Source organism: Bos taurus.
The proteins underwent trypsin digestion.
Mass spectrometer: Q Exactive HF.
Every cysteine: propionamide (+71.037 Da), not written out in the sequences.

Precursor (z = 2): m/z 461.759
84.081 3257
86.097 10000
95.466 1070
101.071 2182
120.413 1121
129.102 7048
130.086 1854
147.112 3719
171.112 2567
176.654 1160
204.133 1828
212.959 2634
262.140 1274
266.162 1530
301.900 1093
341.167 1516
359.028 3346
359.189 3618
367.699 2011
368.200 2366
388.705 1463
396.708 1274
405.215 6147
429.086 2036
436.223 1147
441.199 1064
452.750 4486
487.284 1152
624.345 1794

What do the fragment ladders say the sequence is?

The neutral mass of the precursor (m/z 461.759, 2+) is 921.503 Da.

y series, read from the C-terminus, starting from water plus a proton (19.018):
y1 147.112: +128.094 = K
y2 262.140: +115.028 = D
y3 359.189: +97.049 = P
y4 487.284: +128.095 = K
y5 624.345: +137.061 = H
From the final y ion to the whole peptide (MH+): 298.17 = a gap (residues unknown)

b ions: N-terminus first, starting mass one proton (1.007):
b2 171.112: +170.105 = a gap that fits A + V, or G + L/I (order open)
b4 436.223: +265.111 = a gap that fits H + Q (order open)

Across the two ladders, b 171.112 to the complement of y 624.345: 128.06 = Q

Combined: [gap 170.105]QHKPDK. These steps give only the mass of each gap.

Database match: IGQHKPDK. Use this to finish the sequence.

IG weighs 170.106, for the gap of 170.105.
Peptide mass: 921.503 Da (calculated).

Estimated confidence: almost certain, 99%
Fragment matches: 86.10 = immonium L/I; 129.10 = y1-H2O; 405.22 = y7++; 452.75 = precursor-H2O++; 147.11 = y1; 359.19 = y3; 84.08 = immonium K-NH3; 171.11 = b2; 101.07 = immonium Q; 367.70 = y6-H2O++; 130.09 = y1-NH3; 624.35 = y5; 266.16 = int(HK); 388.71 = b7++; 262.14 = y2; 396.71 = y7-NH3++; 487.28 = y4; 436.22 = b4